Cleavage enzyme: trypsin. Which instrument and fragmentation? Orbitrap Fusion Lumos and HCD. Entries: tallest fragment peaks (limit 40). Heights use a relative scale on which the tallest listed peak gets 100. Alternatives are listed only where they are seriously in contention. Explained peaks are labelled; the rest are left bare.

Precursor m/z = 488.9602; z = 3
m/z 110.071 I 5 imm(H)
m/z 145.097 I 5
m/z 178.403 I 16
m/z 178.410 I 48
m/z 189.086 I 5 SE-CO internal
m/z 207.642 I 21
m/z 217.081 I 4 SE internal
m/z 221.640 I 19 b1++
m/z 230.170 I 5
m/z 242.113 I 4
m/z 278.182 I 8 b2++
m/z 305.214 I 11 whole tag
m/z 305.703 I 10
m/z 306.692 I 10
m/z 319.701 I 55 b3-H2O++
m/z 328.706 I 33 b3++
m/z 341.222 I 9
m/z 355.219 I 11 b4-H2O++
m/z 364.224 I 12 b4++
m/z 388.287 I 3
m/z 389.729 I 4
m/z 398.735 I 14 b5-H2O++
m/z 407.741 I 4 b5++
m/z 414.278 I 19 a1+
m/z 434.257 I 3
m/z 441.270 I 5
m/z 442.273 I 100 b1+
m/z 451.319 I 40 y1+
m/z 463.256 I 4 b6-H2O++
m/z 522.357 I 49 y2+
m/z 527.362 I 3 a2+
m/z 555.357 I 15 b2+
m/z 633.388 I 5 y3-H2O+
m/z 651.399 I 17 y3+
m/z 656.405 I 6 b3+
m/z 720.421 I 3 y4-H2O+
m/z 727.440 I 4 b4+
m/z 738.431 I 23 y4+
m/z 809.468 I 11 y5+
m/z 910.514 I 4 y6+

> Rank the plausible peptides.
1. (tmtpro)-HLTASEAK(tmtpro) (confidence 0.99)